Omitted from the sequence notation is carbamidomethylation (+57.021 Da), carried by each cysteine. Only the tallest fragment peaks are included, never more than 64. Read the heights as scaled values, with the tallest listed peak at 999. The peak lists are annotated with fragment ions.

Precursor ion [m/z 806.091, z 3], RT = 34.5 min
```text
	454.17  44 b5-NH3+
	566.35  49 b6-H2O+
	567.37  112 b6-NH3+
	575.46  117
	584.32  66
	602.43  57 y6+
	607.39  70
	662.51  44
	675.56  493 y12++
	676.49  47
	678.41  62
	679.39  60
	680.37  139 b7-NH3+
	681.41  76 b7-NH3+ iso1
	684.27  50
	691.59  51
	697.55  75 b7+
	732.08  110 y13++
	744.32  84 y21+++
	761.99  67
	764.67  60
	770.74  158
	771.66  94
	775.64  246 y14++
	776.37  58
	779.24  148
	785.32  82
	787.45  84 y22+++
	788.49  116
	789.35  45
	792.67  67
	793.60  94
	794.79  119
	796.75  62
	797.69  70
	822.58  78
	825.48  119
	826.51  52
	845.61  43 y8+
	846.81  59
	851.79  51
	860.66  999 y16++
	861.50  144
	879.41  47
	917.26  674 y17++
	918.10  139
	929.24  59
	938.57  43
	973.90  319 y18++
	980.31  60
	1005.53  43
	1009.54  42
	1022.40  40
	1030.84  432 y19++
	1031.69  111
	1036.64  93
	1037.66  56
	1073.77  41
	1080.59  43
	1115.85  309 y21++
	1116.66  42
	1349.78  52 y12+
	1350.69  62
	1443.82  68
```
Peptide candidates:
1. GEGLNLIIGSIPYEDKDIGDAVK [probable]
Chemical formula: C107H174N26O37
Share of listed intensity explained: 57%
Stretches of unproven order: G3-L4, I8-G9, P12-D15, K16-D17, I18-K23

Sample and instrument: The sample originates from Eubacterium limosum. Anaerobic cultures harvested at OD600 0.45; cryogrinding, RIPA and urea/thiourea lysis, TCA precipitation, trypsin digestion; 2D LC (high-pH C18, 8 fractions, then low-pH C18) on Orbitrap Fusion with CID/ETD ion-trap MS2. Recorded for this sample: strain: ATCC 8486; material: cells; medium: defined medium with 50 mM proline betaine; treatment: growth substrate proline betaine. Peptides were produced with trypsin as the protease. Spectrometer: Orbitrap Fusion. Low-resolution MS/MS; allow 0.5 m/z on fragment masses.